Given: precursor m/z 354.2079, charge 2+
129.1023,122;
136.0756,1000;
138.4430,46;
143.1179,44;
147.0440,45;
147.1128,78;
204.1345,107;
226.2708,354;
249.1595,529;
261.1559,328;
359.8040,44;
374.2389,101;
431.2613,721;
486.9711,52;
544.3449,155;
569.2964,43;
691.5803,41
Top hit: YIGLGGK - 99%
Modified residues: none | Share of listed intensity explained: 82% | Observed mass: 706.401 Da
Assignments:
129.10 → y1-H2O
136.08 → immonium Y
147.11 → y1
204.13 → y2
249.16 → a2
261.16 → y3
374.24 → y4
431.26 → y5
544.34 → y6

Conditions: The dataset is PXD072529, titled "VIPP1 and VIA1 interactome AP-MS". The study's record names Synechocystis sp. PCC 6803 and Chlamydomonas reinhardtii. Sample details: extract: co-immunoprecipitation eluate, in-gel trypsin digest. Proteins were cut into peptides with trypsin. Ions fragmented via HCD.